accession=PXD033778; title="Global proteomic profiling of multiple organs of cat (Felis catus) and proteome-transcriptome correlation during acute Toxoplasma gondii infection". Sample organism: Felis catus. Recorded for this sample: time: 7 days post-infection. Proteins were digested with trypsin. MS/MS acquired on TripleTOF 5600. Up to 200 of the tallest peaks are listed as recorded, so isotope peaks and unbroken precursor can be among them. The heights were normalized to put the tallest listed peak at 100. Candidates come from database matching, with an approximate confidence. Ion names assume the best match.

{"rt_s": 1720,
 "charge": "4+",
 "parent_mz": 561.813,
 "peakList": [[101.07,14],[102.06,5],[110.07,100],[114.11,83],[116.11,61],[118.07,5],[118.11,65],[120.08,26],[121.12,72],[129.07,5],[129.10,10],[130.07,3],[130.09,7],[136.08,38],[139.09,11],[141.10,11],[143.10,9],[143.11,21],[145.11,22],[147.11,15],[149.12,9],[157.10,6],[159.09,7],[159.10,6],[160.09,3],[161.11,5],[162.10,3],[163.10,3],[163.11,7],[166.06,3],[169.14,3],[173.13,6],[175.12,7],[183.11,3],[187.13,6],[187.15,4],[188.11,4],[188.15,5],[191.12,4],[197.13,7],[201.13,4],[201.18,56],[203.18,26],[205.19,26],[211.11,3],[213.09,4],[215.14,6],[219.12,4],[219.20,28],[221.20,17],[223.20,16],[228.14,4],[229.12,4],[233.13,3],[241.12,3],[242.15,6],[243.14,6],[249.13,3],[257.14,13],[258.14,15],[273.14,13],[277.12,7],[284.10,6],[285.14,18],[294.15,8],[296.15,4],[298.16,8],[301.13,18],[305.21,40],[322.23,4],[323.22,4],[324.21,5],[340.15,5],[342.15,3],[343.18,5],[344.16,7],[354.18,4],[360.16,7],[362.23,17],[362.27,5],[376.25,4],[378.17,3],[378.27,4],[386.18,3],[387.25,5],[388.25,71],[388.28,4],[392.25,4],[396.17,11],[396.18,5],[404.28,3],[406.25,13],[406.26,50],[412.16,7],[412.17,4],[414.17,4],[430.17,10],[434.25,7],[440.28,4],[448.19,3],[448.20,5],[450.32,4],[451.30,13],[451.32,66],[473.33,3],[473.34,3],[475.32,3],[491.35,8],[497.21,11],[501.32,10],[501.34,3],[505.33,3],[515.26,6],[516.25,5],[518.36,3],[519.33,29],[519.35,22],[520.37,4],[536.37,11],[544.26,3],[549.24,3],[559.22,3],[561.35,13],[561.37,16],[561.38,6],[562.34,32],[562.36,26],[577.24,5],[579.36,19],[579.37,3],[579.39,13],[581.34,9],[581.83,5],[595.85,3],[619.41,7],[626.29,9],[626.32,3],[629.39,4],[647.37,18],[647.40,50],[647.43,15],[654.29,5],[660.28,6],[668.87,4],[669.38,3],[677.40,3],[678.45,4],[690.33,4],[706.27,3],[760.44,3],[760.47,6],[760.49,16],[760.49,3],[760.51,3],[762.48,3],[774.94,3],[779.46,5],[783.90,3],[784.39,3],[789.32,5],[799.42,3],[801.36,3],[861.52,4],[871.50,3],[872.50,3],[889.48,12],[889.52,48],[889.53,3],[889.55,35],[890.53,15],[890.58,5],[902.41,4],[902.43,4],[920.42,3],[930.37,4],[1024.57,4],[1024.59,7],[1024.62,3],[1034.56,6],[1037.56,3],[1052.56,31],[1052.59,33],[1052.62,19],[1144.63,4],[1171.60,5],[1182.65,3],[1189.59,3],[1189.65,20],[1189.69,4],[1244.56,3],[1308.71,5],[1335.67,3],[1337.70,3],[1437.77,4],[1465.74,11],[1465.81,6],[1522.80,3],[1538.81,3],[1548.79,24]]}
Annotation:
  451.32 y1 +K[+304.2054]
  579.37 y2 +Q
  678.45 y3 +V
  406.26 b1 +[+304.2054]-T
  519.35 b2 +L
  647.40 b3 +Q
  760.49 b4 +L
  889.53 b5 +E
  1052.59 b6 +Y
  1189.65 b7 +H
  668.87 b8++ +F
  783.90 b10++ +ET
  1337.70 y8-H2O
  629.39 b3-H2O
  872.50 b5-NH3
  1548.79 b10-H2O
  378.27 a1
  491.35 a2
  619.41 a3
  1024.59 a6
  378.17 int(FET)
  430.17 int(EYH)
  577.24 int(EYHF)
  110.07 immonium H
  136.08 immonium Y
  305.21 cleaved tag
  114.11 reporter ion
  116.11 reporter ion
  118.11 reporter ion
  121.12 reporter ion
Peptide: [+304.2054]-TLQLEYHFETVQK[+304.2054]
Certainty: secure, 99%
Modified residues: an iTRAQ 8-plex tag on the N-terminus and an iTRAQ 8-plex tag on K13; Matched intensity: 36%; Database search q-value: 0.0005; Organism: Felis catus